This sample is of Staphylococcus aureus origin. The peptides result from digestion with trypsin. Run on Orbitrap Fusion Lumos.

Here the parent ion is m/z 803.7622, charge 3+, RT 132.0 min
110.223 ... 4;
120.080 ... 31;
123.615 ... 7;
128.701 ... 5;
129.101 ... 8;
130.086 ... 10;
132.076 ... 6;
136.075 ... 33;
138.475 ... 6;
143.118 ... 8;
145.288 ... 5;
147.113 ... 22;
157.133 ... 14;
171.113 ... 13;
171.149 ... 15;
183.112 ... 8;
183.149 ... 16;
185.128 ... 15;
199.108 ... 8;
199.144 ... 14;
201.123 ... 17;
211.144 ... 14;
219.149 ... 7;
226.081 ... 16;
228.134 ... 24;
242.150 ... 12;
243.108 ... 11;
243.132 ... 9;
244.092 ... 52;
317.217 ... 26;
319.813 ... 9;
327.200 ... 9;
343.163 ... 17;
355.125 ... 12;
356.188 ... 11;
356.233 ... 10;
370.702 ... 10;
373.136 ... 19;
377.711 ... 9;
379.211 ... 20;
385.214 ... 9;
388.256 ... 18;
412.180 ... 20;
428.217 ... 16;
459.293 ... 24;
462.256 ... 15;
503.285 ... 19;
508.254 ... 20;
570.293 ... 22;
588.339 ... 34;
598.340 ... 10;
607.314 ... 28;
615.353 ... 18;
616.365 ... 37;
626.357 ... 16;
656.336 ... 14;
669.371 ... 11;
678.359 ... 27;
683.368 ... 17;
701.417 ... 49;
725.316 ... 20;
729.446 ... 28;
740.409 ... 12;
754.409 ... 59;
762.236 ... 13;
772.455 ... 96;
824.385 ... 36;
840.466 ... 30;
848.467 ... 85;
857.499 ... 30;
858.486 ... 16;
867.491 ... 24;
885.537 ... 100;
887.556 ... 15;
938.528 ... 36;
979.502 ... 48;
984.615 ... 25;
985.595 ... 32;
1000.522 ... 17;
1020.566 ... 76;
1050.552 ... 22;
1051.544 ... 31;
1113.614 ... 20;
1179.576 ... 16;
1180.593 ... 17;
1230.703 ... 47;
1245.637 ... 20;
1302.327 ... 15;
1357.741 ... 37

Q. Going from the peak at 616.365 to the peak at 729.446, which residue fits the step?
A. Observed 113.081, residue mass 113.084, matched to leucine or isoleucine (L/I).

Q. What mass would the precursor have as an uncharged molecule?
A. 2408.265 Da; that is (m/z − 1.00728) times 3.

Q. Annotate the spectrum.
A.
147.113 → y1+ +K
503.285 → y4+ +EQV
616.365 → y5+ +I
729.446 → y6+ +L
857.499 → y7+ +Q
1020.566 → y8+ +Y
1230.703 → y10+ +PL
171.113 → b2+ +IG
725.316 → b6+
824.385 → b7+ +V
1179.576 → b10+ +LNQ
129.101 → y1-H2O+
130.086 → y1-NH3+
840.466 → y7-NH3+
143.118 → a2+
327.200 → VLN internal
615.353 → PLYQL internal
120.080 → imm F
136.075 → imm Y

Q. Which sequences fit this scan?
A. IGEFDYVLNQPLYQLIEQVK [firm, 99%]

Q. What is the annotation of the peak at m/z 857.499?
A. The signal at m/z 857.499 corresponds to y7+, namely the last 7 residues (QLIEQVK), charge 1+.

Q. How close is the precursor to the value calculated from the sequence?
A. theoretical_mz=803.7615; error=+0.8 ppm.

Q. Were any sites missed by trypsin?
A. None present.

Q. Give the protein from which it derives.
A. Lipid II:glycine glycyltransferase (fmhB, A0AAN2D712), residues 385 to 404; number of other genes with the same peptide: 3.